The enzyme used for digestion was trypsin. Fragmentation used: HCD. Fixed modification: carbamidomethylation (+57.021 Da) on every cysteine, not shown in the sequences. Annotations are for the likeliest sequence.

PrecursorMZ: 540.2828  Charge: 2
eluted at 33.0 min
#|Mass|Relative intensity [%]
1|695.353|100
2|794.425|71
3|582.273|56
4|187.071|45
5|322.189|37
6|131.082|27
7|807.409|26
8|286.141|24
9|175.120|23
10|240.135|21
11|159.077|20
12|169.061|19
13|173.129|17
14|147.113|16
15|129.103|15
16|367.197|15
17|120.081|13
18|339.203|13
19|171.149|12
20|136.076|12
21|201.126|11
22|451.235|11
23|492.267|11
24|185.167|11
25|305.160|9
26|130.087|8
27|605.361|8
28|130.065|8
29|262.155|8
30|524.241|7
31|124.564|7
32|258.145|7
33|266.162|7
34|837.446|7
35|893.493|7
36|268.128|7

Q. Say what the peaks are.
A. 175.120 [y1 +R], 322.189 [y2 +F], 451.235 [y3 +E], 582.273 [y4 +M], 695.353 [y5 +L], 794.425 [y6 +V], 893.493 [y7 +V], 187.071 [b2 +EG], 286.141 [b3 +V], 305.160 [y2-NH3], 169.061 [b2-H2O], 268.128 [b3-H2O], 367.197 [b4-H2O], 159.077 [a2], 258.145 [a3], 120.081 [imm. F]

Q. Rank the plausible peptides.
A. EGVVLMEFR, 99%

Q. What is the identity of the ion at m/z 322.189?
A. That's y2 at m/z 322.189, in other words the last 2 residues (FR), charge 1+.

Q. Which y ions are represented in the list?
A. y1, y2, y3, y4, y5, y6 and y7.